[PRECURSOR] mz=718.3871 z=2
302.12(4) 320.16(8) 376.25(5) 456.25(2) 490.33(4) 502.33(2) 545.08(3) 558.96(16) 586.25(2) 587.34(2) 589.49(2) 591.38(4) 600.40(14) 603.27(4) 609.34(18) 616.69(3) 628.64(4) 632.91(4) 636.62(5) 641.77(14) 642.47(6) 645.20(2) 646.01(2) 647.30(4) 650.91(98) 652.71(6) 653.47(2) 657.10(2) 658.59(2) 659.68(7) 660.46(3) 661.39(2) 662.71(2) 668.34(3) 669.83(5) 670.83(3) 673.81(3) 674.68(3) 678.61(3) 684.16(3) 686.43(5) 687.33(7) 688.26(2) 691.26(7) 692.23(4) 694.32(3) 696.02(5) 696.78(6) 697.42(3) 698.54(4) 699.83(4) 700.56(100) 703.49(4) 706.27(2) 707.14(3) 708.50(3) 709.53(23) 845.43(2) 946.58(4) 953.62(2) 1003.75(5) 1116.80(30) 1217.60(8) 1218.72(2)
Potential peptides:
1) (+229.16)-IIC(+57.02)DNTGITTV	0.99
Modifications: a TMT 6/10/11-plex tag on the N-terminus and carbamidomethylation on C3; Theoretical neutral mass: 1434.7591 Da; Error: +0.4 ppm; Backbone bonds with an ion: 5 of 10; Precursor neutral mass: 1434.760 Da; Specificity: one end was not made by the enzyme; Residues whose order the peaks leave open: I1-N5, T10-V11
Peaks accounted for: 320.16 is y3 | 490.33 is y5 | 591.38 is y6 | 703.49 is a4 | 709.53 is parent-H2O^2 | 845.43 is b5 | 946.58 is b6 | 1003.75 is b7 | 1116.80 is b8 | 1217.60 is b9 | 1218.72 is b9 isotope

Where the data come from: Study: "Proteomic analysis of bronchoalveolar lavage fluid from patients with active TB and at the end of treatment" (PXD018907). Sampled organism(s): Homo sapiens. The sample: material: bronchoalveolar lavage fluid supernatant; mixed groups: active TB pretreatment and end of treatment in one TMT set; extract: albumin and IgG depleted, C18 StageTip fractionated peptides; fraction: fraction 2. Proteolytic enzyme: trypsin. MS2 spectra: CID, acquired on Orbitrap Fusion Lumos. Fragment masses are of low resolution, good to about 0.5 m/z.